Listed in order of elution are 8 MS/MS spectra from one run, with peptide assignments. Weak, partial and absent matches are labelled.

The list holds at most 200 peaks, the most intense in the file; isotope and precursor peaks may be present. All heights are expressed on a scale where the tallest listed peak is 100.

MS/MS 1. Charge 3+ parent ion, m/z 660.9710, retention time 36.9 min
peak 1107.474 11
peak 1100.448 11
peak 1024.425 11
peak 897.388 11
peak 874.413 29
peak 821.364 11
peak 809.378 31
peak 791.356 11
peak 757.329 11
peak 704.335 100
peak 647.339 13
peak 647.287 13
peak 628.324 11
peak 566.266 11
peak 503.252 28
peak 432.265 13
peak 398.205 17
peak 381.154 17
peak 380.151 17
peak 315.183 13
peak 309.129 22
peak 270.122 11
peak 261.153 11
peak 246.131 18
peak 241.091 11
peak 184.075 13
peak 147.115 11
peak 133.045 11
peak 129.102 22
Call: KWTEM[Oxidation]EQSAGLGGSAGNNK
Assignment confidence: good
Other possibilities: none
Formula: C81H129N25O31S
From protein: Chemotaxis protein CheV1 (cheV1, O24864)
Residues: 132-150
Observed mass: 1979.891 Da
Matched peaks: y_1-H2O at 129.102 | y_1 at 147.115 | y_2 at 261.153 | b_2 at 315.183 | y_5 at 503.252 | y_8 at 704.335 | b_6 at 821.364 | b_9 at 1107.474

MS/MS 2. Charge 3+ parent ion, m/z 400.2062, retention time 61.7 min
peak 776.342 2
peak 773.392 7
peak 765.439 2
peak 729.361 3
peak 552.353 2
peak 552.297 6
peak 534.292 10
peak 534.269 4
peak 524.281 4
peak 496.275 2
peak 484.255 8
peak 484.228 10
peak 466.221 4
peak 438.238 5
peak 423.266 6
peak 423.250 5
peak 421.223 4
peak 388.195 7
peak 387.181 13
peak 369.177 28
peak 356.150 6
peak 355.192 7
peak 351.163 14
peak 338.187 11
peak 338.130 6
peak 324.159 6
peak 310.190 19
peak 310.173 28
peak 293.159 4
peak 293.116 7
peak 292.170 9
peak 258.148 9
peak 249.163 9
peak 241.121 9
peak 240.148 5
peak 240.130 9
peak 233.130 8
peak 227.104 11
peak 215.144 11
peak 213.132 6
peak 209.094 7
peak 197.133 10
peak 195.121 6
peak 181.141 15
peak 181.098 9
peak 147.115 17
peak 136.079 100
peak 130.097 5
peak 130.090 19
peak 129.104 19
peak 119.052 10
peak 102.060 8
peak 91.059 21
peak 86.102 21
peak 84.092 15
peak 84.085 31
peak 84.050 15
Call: KEEPYELYK
Assignment confidence: firm
Other possibilities: none
Formula: C56H83N11O18
From protein: NADH-quinone oxidoreductase subunit D (nuoD, O25853)
Residues: 248-256
Observed mass: 1197.597 Da
Matched peaks: y_1-H2O at 129.104 | Y immonium at 136.079 | y_1 at 147.115 | b_2-H2O at 240.130 | b_2-NH3 at 241.121 | b_2 at 258.148 | y_2 at 310.173 | b_5++ at 324.159 | b_3-H2O at 369.177 | b_3 at 387.181 | y_3 at 423.266 | b_4-H2O at 466.221 | y_4-H2O at 534.292 | y_4 at 552.297 | b_6 at 776.342

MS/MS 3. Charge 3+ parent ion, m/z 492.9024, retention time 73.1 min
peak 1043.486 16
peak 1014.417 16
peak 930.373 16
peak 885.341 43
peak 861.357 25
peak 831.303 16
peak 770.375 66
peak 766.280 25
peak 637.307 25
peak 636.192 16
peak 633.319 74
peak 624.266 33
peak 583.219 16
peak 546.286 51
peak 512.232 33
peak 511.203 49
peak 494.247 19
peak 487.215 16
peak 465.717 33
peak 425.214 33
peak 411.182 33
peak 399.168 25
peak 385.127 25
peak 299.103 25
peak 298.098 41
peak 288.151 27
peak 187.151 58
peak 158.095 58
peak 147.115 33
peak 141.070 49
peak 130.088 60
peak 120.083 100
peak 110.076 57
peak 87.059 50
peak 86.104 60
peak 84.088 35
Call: NAFTLC[Carbamidomethyl]HSDGNIK
Assignment confidence: firm
Other possibilities: none
Formula: C62H97N19O21S
Observed mass: 1475.685 Da
Matched peaks: F immonium at 120.083 | y_1-NH3 at 130.088 | y_1 at 147.115 | a_2 at 158.095 | C[Carbamidomethyl]HS internal at 385.127 | LC[Carbamidomethyl]H internal at 411.182 | y_8++ at 465.717 | precursor-NH3+++ at 487.215 | y_5 at 546.286 | y_6 at 633.319 | y_11-H2O++ at 637.307 | y_7 at 770.375 | y_9 at 1043.486

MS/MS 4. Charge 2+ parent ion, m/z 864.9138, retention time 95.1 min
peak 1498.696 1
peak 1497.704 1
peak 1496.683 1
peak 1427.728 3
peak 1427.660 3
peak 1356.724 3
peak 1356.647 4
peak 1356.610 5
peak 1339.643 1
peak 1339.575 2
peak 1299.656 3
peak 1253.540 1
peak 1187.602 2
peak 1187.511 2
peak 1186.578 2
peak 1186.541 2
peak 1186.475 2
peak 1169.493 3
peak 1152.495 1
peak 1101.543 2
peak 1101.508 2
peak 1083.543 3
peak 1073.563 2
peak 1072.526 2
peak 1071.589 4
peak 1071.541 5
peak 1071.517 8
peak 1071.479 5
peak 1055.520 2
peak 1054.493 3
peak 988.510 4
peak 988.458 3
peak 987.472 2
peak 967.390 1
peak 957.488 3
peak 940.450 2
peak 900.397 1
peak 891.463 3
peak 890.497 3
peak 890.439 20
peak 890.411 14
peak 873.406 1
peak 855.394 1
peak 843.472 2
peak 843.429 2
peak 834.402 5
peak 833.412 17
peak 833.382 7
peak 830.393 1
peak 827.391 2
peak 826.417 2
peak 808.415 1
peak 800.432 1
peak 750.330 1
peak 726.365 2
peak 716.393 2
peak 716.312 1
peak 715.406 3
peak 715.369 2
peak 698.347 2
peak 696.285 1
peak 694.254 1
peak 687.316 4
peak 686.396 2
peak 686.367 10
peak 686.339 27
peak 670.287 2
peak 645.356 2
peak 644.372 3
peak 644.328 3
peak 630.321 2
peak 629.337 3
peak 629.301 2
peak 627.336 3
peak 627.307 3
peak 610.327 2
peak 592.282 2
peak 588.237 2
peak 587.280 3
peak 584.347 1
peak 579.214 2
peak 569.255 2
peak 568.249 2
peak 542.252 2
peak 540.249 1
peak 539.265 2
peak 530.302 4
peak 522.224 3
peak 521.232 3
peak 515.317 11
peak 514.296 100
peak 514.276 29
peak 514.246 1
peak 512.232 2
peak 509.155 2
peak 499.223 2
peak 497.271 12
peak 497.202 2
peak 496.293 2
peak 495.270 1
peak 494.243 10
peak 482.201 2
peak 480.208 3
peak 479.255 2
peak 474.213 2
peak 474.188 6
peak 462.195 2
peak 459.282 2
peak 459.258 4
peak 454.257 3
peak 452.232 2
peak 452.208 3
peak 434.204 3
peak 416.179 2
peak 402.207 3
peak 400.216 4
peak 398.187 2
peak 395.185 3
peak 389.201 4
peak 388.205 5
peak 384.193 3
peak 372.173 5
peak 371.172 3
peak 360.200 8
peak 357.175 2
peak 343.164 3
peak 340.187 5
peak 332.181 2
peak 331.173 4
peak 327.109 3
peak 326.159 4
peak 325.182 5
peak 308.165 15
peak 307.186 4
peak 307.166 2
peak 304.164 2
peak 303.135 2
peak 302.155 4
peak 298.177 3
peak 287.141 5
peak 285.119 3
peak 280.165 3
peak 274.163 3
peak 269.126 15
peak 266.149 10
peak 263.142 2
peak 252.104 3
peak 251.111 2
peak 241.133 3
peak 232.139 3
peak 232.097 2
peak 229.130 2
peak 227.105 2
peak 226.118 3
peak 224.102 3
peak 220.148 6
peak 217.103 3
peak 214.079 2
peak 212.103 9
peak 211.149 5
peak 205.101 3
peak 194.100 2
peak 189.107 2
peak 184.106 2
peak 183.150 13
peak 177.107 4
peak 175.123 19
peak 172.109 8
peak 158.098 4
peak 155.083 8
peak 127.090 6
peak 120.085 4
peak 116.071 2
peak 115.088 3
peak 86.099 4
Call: ADENLKAM[Oxidation]VIC[Carbamidomethyl]FSSK
Assignment confidence: tentative
Other possibilities: none
Observed mass: 1727.813 Da
Matched peaks: L/I immonium at 86.099 | y_8++ at 494.243 | y_9-NH3++ at 521.232 | y_12-H2O++ at 698.347 | y_8 at 987.472 | b_9 at 988.458 | a_10 at 1073.563 | b_10-H2O at 1083.543 | b_10 at 1101.543 | y_10 at 1186.578 | y_11 at 1299.656

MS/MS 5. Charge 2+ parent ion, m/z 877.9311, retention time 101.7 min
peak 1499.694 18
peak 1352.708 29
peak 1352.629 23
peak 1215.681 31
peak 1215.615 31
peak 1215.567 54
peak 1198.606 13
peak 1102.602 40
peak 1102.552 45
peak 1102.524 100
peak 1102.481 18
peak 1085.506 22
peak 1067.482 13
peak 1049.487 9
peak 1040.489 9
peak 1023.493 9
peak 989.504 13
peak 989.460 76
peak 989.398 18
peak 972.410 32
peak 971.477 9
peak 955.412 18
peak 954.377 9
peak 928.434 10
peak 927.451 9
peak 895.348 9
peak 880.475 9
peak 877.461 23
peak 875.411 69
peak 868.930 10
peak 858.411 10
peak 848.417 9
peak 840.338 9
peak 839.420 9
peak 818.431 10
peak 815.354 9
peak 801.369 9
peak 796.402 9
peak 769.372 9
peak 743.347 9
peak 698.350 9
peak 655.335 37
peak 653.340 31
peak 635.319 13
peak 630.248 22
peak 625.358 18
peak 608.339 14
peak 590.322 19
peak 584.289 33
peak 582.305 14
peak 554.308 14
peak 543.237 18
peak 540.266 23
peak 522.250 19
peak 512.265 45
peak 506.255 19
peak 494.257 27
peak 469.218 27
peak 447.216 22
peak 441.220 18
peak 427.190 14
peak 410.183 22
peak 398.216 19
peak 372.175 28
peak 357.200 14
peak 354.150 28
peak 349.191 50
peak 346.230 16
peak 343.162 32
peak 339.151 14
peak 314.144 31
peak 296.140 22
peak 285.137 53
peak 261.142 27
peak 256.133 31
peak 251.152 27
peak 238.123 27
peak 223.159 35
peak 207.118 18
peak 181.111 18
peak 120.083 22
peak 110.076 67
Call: APSFHIINGYAHSNAR
Assignment confidence: firm
Other possibilities: none
Formula: C78H115N25O22
From protein: Elongation factor Ts (tsf, A0AAE7P6B7)
Residues: 148-163
Observed mass: 1753.848 Da
Matched peaks: F immonium at 120.083 | b_3-H2O at 238.123 | b_3 at 256.133 | AHS internal at 296.140 | AHSN internal at 410.183 | a_5 at 512.265 | b_5-H2O at 522.250 | b_5 at 540.266 | PSFHI internal at 582.305 | y_5 at 584.289 | b_6-H2O at 635.319 | b_6 at 653.340 | y_6 at 655.335 | b_13++ at 698.350 | y_7-NH3 at 801.369 | precursor-H2O++ at 868.930 | y_8 at 875.411 | b_8 at 880.475 | y_9-NH3 at 972.410 | y_9 at 989.460 | y_10-NH3 at 1085.506 | y_10 at 1102.552 | y_11-NH3 at 1198.606 | y_11 at 1215.615 | y_12 at 1352.708

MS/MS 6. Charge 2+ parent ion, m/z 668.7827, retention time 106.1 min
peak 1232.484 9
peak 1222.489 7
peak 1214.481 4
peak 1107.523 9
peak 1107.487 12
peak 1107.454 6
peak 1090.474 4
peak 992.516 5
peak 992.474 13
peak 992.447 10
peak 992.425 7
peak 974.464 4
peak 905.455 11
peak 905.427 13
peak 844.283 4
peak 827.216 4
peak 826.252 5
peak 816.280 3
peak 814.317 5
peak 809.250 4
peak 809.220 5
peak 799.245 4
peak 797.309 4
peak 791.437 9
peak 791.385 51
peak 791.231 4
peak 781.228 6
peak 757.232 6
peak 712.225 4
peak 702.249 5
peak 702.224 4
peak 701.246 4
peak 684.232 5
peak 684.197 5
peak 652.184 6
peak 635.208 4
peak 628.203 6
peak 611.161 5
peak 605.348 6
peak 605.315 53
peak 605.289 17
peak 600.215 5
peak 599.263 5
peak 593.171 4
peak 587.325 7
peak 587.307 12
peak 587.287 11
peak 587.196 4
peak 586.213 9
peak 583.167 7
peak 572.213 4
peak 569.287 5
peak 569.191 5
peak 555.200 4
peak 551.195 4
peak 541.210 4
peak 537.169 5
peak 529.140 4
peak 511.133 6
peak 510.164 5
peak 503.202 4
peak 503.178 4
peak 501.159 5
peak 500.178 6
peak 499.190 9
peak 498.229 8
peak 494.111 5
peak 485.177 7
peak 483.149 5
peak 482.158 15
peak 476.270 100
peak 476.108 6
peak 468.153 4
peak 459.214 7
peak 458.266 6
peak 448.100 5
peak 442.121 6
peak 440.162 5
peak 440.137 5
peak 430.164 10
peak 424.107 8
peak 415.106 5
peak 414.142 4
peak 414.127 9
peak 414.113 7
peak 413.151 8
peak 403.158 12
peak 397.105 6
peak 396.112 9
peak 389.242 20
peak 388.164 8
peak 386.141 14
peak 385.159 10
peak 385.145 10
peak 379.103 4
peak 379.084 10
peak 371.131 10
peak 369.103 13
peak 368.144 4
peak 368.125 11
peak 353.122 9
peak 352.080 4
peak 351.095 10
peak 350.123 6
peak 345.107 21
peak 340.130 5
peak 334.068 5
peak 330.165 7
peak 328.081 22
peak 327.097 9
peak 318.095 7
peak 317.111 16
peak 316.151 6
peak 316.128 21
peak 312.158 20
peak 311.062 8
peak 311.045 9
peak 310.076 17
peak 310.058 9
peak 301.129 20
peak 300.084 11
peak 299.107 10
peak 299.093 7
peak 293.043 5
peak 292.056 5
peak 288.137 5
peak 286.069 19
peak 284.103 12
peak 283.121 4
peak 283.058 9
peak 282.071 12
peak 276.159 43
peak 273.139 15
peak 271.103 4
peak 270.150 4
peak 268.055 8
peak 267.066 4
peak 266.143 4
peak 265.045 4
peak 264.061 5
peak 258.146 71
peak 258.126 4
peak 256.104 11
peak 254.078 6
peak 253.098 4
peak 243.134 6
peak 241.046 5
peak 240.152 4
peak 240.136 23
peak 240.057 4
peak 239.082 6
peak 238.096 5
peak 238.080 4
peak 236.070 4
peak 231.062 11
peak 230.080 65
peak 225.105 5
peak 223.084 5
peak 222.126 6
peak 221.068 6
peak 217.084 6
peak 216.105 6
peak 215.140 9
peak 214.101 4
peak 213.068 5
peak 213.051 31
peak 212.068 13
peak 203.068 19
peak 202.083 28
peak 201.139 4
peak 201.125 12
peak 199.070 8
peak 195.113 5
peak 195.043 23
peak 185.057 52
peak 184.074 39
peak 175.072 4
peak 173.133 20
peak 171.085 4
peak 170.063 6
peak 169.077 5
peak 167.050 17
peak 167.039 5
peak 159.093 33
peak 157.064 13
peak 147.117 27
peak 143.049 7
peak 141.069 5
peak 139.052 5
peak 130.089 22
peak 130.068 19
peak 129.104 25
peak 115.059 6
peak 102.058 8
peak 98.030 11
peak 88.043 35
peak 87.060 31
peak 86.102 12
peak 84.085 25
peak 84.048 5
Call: NDDSNWESLEK
Assignment confidence: firm
Other possibilities: none
Formula: C55H81N15O24
From protein: Chaperone protein ClpB (HK440_02210, A0AAE7ASE0)
Residues: 151-161
Observed mass: 1335.551 Da
Matched peaks: y_1-H2O at 129.104 | y_1-NH3 at 130.089 | W immonium at 159.093 | a_2 at 202.083 | b_2-H2O at 212.068 | b_2-NH3 at 213.051 | b_2 at 230.080 | y_2-H2O at 258.146 | y_2 at 276.159 | DDS-H2O internal at 300.084 | ESL-H2O internal at 312.158 | a_3 at 317.111 | DDS internal at 318.095 | b_3-H2O at 327.097 | b_3-NH3 at 328.081 | ESL internal at 330.165 | b_3 at 345.107 | SNW internal at 388.164 | y_3 at 389.242 | b_4-H2O at 414.127 | b_4-NH3 at 415.106 | y_4-H2O at 458.266 | ESLE internal at 459.214 | y_4 at 476.270 | y_5-H2O at 587.307 | y_5 at 605.315 | y_6 at 791.385 | b_7-NH3 at 844.283 | y_7 at 905.427 | y_8-H2O at 974.464 | y_8 at 992.474 | y_9-NH3 at 1090.474 | y_9 at 1107.487

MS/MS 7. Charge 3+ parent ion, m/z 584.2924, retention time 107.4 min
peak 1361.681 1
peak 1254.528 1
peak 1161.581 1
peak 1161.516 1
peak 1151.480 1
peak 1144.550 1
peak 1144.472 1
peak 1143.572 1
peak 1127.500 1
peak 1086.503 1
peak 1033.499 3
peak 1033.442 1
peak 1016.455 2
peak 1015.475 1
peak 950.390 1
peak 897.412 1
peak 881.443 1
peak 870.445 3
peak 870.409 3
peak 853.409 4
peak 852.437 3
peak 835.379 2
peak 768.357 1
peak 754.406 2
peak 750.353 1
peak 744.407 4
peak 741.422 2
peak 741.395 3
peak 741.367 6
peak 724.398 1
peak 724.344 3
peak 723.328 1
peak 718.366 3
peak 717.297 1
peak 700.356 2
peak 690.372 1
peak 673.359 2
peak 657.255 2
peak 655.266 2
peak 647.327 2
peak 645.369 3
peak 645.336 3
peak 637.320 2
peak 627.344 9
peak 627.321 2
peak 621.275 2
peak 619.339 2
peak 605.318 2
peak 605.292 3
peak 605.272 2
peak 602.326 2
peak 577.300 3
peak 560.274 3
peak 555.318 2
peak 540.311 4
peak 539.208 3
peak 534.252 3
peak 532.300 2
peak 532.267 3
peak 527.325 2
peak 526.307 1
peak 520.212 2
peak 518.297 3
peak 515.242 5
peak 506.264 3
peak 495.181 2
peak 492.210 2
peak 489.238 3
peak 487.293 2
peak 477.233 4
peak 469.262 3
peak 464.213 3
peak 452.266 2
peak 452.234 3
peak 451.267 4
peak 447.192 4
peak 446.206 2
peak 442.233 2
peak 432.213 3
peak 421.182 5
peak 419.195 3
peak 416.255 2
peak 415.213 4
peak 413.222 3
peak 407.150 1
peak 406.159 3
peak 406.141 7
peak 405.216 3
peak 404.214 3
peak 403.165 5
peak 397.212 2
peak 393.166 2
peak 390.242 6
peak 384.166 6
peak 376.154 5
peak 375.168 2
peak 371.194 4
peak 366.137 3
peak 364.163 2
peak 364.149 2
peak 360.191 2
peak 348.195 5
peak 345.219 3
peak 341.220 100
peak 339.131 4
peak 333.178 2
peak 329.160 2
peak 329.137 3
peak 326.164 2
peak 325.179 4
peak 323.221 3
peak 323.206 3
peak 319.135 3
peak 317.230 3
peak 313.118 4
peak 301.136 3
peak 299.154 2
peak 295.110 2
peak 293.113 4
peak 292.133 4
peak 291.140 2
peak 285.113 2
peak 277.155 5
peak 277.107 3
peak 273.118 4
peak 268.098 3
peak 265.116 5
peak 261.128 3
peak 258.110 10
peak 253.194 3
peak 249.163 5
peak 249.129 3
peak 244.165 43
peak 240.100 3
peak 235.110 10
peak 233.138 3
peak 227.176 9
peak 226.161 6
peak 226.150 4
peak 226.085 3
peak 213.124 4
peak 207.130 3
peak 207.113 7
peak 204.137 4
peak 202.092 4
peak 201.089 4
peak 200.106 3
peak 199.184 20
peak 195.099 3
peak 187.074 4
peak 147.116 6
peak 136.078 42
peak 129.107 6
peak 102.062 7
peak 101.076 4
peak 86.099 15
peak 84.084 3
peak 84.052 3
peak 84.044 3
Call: ILYAEGAYENSAQPPK
Assignment confidence: good
Other possibilities: none
Formula: C79H119N19O26
Observed mass: 1749.855 Da
Matched peaks: E-H2O immonium at 84.044 | L/I immonium at 86.099 | Y immonium at 136.078 | y_1 at 147.116 | a_2 at 199.184 | AE internal at 201.089 | YA-CO internal at 207.113 | b_2 at 227.176 | YA internal at 235.110 | AEG-H2O internal at 240.100 | y_2 at 244.165 | LY-CO internal at 249.163 | AEG internal at 258.110 | NSA internal at 273.118 | LY internal at 277.155 | YE internal at 293.113 | y_3-H2O at 323.206 | y_3 at 341.220 | LYA internal at 348.195 | YAE internal at 364.149 | y_7++ at 371.194 | b_3 at 390.242 | y_4-H2O at 451.267 | LYAE internal at 477.233 | y_5 at 540.311 | y_6 at 627.344 | b_7-H2O at 700.356 | b_7 at 718.366 | y_7 at 741.395 | y_8-H2O at 852.437 | y_8-NH3 at 853.409 | y_8 at 870.445 | b_8 at 881.443 | y_9-H2O at 1015.475 | y_9-NH3 at 1016.455 | y_9 at 1033.499 | y_11-NH3 at 1144.550

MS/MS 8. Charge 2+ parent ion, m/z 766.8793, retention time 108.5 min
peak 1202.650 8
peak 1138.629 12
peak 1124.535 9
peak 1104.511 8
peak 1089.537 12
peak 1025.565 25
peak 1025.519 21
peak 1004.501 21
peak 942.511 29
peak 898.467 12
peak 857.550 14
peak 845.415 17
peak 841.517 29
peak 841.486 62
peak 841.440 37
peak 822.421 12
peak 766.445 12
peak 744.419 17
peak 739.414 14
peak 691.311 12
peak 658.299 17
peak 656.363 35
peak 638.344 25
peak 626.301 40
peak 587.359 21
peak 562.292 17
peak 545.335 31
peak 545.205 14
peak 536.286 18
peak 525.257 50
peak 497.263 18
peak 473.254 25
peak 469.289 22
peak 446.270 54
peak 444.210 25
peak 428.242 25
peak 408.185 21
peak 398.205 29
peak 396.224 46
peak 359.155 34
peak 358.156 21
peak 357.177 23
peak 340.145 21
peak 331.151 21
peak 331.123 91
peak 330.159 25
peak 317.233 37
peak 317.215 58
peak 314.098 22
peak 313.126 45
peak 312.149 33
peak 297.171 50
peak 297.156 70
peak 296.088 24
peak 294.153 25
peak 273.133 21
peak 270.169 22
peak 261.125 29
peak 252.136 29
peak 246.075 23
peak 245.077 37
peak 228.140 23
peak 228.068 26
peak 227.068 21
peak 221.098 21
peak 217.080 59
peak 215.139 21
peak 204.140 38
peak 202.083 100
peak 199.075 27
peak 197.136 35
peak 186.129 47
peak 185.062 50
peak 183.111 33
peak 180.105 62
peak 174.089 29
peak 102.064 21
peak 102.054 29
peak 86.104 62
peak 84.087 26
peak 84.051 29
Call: NSEIM[Oxidation]TPAQVELGK
Assignment confidence: firm
Other possibilities: none
Formula: C64H109N17O24S
Observed mass: 1531.744 Da
Matched peaks: E immonium at 102.054 | a_2 at 174.089 | b_2 at 202.083 | PAQ internal at 297.156 | b_3-NH3 at 314.098 | y_3 at 317.215 | b_3 at 331.123 | QVE internal at 357.177 | PAQV internal at 396.224 | TPAQ internal at 398.205 | b_4 at 444.210 | y_4 at 446.270 | y_10-H2O++ at 536.286 | y_5 at 545.335 | y_6-NH3 at 656.363 | y_7 at 744.419 | y_8 at 841.486 | y_9 at 942.511 | y_10-CH4SO at 1025.565 | y_11 at 1202.650

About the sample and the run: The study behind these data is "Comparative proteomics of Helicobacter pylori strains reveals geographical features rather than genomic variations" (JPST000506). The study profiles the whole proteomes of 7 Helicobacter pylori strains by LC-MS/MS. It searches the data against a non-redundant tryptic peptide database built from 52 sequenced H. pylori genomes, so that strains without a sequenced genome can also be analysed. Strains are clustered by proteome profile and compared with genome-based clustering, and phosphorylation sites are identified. The sample: organism: Helicobacter pylori. The protease used was trypsin.